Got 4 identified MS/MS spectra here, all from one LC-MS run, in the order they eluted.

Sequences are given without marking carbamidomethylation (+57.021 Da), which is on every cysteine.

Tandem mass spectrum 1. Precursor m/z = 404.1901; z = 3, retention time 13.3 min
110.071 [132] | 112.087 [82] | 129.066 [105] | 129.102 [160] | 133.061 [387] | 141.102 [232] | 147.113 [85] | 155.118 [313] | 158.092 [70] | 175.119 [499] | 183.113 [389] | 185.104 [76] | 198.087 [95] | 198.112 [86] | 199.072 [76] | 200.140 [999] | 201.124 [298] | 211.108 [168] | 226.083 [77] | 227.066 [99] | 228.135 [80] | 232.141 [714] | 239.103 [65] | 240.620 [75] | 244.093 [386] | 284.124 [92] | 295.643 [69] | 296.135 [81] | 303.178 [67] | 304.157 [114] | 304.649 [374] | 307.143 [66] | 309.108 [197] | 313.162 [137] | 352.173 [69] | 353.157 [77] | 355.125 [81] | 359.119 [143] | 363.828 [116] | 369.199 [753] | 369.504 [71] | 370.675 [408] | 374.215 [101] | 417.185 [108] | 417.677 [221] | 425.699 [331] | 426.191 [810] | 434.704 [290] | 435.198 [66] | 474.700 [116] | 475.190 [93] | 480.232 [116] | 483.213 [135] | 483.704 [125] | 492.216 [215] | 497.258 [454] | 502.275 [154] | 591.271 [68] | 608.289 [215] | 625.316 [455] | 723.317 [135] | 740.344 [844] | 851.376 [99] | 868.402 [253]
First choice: NLN(+0.98)QDQQHGR [98%]
Calculated mass: 1209.5487 Da
Mass error: -0.2 ppm
From protein: Semenogelin-1 (SEMG1, P04279)
Peak labels:
110.071 [132] immonium H | 112.087 [82] immonium R-NH3 | 129.066 [105] none | 129.102 [160] none | 133.061 [387] none | 141.102 [232] none | 147.113 [85] none | 155.118 [313] none | 158.092 [70] y1-NH3+ | 175.119 [499] y1+ | 183.113 [389] none | 185.104 [76] y3++ | 198.087 [95] none | 198.112 [86] none | 199.072 [76] none | 200.140 [999] a2+ | 201.124 [298] none | 211.108 [168] b2-NH3+ | 226.083 [77] none | 227.066 [99] none | 228.135 [80] b2+ | 232.141 [714] y2+ | 239.103 [65] none | 240.620 [75] y4-NH3++ | 244.093 [386] internal N(+0.98)Q | 284.124 [92] none | 295.643 [69] none | 296.135 [81] none | 303.178 [67] none | 304.157 [114] none | 304.649 [374] y5-NH3++ | 307.143 [66] none | 309.108 [197] none | 313.162 [137] y5++ | 352.173 [69] y3-NH3+ | 353.157 [77] none | 355.125 [81] none | 359.119 [143] internal N(+0.98)QD | 363.828 [116] none | 369.199 [753] y3+ | 369.504 [71] none | 370.675 [408] y6++ | 374.215 [101] none | 417.185 [108] none | 417.677 [221] none | 425.699 [331] y7-H2O++ | 426.191 [810] y7-NH3++ | 434.704 [290] y7++ | 435.198 [66] none | 474.700 [116] none | 475.190 [93] none | 480.232 [116] y4-NH3+ | 483.213 [135] y8-H2O++ | 483.704 [125] y8-NH3++ | 492.216 [215] y8++ | 497.258 [454] y4+ | 502.275 [154] none | 591.271 [68] none | 608.289 [215] y5-NH3+ | 625.316 [455] y5+ | 723.317 [135] y6-NH3+ | 740.344 [844] y6+ | 851.376 [99] y7-NH3+ | 868.402 [253] y7+

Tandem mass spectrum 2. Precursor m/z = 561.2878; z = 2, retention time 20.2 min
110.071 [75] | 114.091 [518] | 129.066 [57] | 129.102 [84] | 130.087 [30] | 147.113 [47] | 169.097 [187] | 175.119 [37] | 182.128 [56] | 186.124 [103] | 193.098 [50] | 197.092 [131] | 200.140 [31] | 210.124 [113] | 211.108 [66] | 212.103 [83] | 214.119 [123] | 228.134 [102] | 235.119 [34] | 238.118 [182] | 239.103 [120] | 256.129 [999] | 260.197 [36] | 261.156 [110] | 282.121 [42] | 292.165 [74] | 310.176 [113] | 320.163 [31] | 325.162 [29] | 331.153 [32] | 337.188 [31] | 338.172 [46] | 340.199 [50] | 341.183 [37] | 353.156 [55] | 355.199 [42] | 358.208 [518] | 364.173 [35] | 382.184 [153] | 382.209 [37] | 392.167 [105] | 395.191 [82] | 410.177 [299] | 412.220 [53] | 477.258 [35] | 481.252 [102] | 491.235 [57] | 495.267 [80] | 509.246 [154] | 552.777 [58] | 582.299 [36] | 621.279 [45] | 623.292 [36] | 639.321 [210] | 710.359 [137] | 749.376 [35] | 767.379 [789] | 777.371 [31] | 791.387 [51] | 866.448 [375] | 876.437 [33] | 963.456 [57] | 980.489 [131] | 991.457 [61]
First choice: (+42.01)-VNVGAGSHPNK [99%]
Calculated mass: 1120.5625 Da
Mass error: -1.3 ppm
From protein: Filamin-A (FLNA, P21333)
Peak labels:
110.071 [75] immonium H | 114.091 [518] a1+ | 129.066 [57] internal GA | 129.102 [84] y1-H2O+ | 130.087 [30] y1-NH3+ | 147.113 [47] y1+ | 169.097 [187] none | 175.119 [37] none | 182.128 [56] none | 186.124 [103] internal NV-CO | 193.098 [50] none | 197.092 [131] none | 200.140 [31] none | 210.124 [113] none | 211.108 [66] none | 212.103 [83] internal PN | 214.119 [123] internal NV | 228.134 [102] a2+ | 235.119 [34] internal HP | 238.118 [182] b2-H2O+ | 239.103 [120] b2-NH3+ | 256.129 [999] b2+ | 260.197 [36] none | 261.156 [110] y2+ | 282.121 [42] internal GSH | 292.165 [74] none | 310.176 [113] none | 320.163 [31] y6++ | 325.162 [29] none | 331.153 [32] none | 337.188 [31] b3-H2O+ | 338.172 [46] b3-NH3+ | 340.199 [50] y3-H2O+ | 341.183 [37] y3-NH3+ | 353.156 [55] internal AGSH | 355.199 [42] b3+ | 358.208 [518] y3+ | 364.173 [35] none | 382.184 [153] none | 382.209 [37] none | 392.167 [105] none | 395.191 [82] b4-NH3+ | 410.177 [299] none | 412.220 [53] b4+ | 477.258 [35] y4-H2O+ | 481.252 [102] none | 491.235 [57] none | 495.267 [80] y4+ | 509.246 [154] none | 552.777 [58] prec-NH3++ | 582.299 [36] y5+ | 621.279 [45] none | 623.292 [36] none | 639.321 [210] y6+ | 710.359 [137] y7+ | 749.376 [35] none | 767.379 [789] y8+ | 777.371 [31] none | 791.387 [51] none | 866.448 [375] y9+ | 876.437 [33] none | 963.456 [57] y10-NH3+ | 980.489 [131] y10+ | 991.457 [61] none

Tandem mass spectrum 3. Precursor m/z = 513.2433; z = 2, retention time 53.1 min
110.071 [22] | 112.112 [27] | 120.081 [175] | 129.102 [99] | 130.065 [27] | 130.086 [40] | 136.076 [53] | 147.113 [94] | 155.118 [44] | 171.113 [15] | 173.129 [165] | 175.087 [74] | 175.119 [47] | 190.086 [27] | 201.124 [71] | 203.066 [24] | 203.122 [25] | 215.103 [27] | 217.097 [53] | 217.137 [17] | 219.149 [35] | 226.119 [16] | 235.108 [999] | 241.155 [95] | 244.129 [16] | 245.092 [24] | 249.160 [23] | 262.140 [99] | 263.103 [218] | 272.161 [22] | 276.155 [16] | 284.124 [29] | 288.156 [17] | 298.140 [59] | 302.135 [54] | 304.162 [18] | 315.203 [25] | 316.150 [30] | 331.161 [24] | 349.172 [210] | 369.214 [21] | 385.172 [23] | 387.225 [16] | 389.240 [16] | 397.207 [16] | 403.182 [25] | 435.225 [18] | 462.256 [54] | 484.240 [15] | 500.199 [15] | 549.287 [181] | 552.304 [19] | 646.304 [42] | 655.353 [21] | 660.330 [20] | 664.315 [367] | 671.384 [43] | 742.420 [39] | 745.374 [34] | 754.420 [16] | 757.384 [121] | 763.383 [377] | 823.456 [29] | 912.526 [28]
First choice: DFVDSLSDK [99%]
Calculated mass: 1024.4713 Da
Mass error: +0.7 ppm
From protein: Collagen alpha-1(XXVIII) chain (COL28A1, Q2UY09)
Peak labels:
110.071 [22] none | 112.112 [27] none | 120.081 [175] immonium F | 129.102 [99] y1-H2O+ | 130.065 [27] none | 130.086 [40] y1-NH3+ | 136.076 [53] none | 147.113 [94] y1+ | 155.118 [44] none | 171.113 [15] none | 173.129 [165] internal SL-CO | 175.087 [74] none | 175.119 [47] none | 190.086 [27] none | 201.124 [71] internal SL | 203.066 [24] internal DS | 203.122 [25] none | 215.103 [27] internal VD | 217.097 [53] none | 217.137 [17] none | 219.149 [35] none | 226.119 [16] none | 235.108 [999] a2+ | 241.155 [95] none | 244.129 [16] y2-H2O+ | 245.092 [24] b2-H2O+ | 249.160 [23] none | 262.140 [99] y2+ | 263.103 [218] b2+ | 272.161 [22] none | 276.155 [16] none | 284.124 [29] internal VDS-H2O | 288.156 [17] internal SLS | 298.140 [59] internal DSL-H2O | 302.135 [54] internal VDS | 304.162 [18] none | 315.203 [25] none | 316.150 [30] internal DSL | 331.161 [24] y3-H2O+ | 349.172 [210] y3+ | 369.214 [21] none | 385.172 [23] none | 387.225 [16] none | 389.240 [16] none | 397.207 [16] none | 403.182 [25] internal DSLS | 435.225 [18] none | 462.256 [54] y4+ | 484.240 [15] none | 500.199 [15] none | 549.287 [181] y5+ | 552.304 [19] none | 646.304 [42] y6-H2O+ | 655.353 [21] none | 660.330 [20] none | 664.315 [367] y6+ | 671.384 [43] none | 742.420 [39] none | 745.374 [34] y7-H2O+ | 754.420 [16] none | 757.384 [121] none | 763.383 [377] y7+ | 823.456 [29] none | 912.526 [28] none

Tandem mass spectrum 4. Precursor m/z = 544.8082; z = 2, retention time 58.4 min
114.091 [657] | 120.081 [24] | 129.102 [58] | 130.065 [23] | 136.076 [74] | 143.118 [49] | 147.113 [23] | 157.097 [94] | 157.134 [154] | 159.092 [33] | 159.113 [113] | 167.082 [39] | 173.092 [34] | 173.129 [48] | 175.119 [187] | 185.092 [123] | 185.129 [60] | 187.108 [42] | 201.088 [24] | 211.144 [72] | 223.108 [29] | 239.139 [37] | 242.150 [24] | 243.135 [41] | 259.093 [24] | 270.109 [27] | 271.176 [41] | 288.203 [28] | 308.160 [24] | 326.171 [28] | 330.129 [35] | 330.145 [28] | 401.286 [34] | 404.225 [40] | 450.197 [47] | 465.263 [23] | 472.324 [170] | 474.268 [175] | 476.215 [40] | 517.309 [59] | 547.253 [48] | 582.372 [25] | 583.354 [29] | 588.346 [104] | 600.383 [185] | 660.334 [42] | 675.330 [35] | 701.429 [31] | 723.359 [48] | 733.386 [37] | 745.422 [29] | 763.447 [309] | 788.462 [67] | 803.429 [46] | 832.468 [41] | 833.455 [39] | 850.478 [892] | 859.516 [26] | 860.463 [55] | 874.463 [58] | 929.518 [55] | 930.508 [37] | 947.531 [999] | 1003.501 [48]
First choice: (+42.01)-VPSYQALLR [99%]
Calculated mass: 1087.6026 Da
Mass error: -0.7 ppm
From protein: Collagen alpha-1(VI) chain (COL6A1, P12109)
Peak labels:
114.091 [657] a1+ | 120.081 [24] none | 129.102 [58] none | 130.065 [23] none | 136.076 [74] immonium Y | 143.118 [49] none | 147.113 [23] none | 157.097 [94] internal PS-CO | 157.134 [154] internal AL-CO | 159.092 [33] none | 159.113 [113] none | 167.082 [39] internal PS-H2O | 173.092 [34] none | 173.129 [48] none | 175.119 [187] y1+ | 185.092 [123] internal PS | 185.129 [60] internal AL | 187.108 [42] none | 201.088 [24] none | 211.144 [72] a2+ | 223.108 [29] none | 239.139 [37] b2+ | 242.150 [24] none | 243.135 [41] none | 259.093 [24] none | 270.109 [27] none | 271.176 [41] y2-NH3+ | 288.203 [28] y2+ | 308.160 [24] b3-H2O+ | 326.171 [28] b3+ | 330.129 [35] none | 330.145 [28] none | 401.286 [34] y3+ | 404.225 [40] none | 450.197 [47] internal SYQA | 465.263 [23] y8-H2O++ | 472.324 [170] y4+ | 474.268 [175] y8++ | 476.215 [40] internal PSYQ | 517.309 [59] none | 547.253 [48] internal PSYQA | 582.372 [25] none | 583.354 [29] y5-NH3+ | 588.346 [104] none | 600.383 [185] y5+ | 660.334 [42] internal PSYQAL | 675.330 [35] none | 701.429 [31] none | 723.359 [48] none | 733.386 [37] none | 745.422 [29] none | 763.447 [309] y6+ | 788.462 [67] none | 803.429 [46] none | 832.468 [41] y7-H2O+ | 833.455 [39] y7-NH3+ | 850.478 [892] y7+ | 859.516 [26] none | 860.463 [55] none | 874.463 [58] none | 929.518 [55] y8-H2O+ | 930.508 [37] y8-NH3+ | 947.531 [999] y8+ | 1003.501 [48] none

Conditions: The material is from Homo sapiens. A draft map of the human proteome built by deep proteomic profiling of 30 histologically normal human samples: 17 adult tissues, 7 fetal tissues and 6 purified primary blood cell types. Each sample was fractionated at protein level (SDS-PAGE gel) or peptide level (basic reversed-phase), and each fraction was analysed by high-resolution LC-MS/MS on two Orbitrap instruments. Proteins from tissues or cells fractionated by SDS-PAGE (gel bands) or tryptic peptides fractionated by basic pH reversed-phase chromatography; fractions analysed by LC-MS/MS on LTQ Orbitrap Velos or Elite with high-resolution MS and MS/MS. Recorded for this sample: clinical group: histologically normal; time: adult; material: prostate; extract: SDS-PAGE gel protein fractionation; method: gel fractionation, LTQ Orbitrap Elite; fraction: 06. The peptides come from proteins digested with trypsin. Method used for fragmentation: HCD.